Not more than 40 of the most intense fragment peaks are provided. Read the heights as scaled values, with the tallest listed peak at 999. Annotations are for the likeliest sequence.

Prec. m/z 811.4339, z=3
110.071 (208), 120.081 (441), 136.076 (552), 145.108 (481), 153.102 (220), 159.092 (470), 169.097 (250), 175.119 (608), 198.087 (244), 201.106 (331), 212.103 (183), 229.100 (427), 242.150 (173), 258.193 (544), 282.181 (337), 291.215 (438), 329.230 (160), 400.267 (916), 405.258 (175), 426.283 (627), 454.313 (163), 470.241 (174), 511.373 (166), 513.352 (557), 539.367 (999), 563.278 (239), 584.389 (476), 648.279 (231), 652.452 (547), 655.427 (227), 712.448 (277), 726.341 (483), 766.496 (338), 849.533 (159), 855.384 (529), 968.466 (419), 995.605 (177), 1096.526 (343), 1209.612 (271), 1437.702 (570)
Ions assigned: 136.076 [immonium Y], 145.108 [cleaved tag], 169.097 [internal PA], 175.119 [y1], 201.106 [internal PM-CO], 229.100 [internal PM], 242.150 [internal LQ], 258.193 [b1], 282.181 [internal PAL], 426.283 [b3], 470.241 [internal QPML], 511.373 [a4], 539.367 [b4], 563.278 [y5], 652.452 [b5], 726.341 [y6], 766.496 [b6], 849.533 [b7-H2O], 855.384 [y7], 968.466 [y8], 995.605 [b8], 1096.526 [y9], 1209.612 [y10], 1437.702 [y12]
Sequence: (itraq4)-IPALLNTQPMLQLEYTATDR [0.99]
Chemical formula: C105[13C]3H178N27[15N]O33S; Calculated monoisotopic mass: 2431.2903 Da; Precursor error: -4.3 ppm; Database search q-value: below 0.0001; Protein: Fatty acid synthase (Fasn, P19096); Order taken from the database: P2-A3, T7-Q8, P9-M10, T16-D19

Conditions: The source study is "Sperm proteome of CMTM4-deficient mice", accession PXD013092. The sample was taken from Mus musculus. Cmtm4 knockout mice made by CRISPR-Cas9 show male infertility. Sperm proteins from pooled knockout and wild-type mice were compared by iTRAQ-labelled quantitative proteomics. Experimental condition: material: sperm; itraq mix: Cmtm4 knockout and wild type. The peptides result from digestion with trypsin. Spectra were acquired on Q Exactive.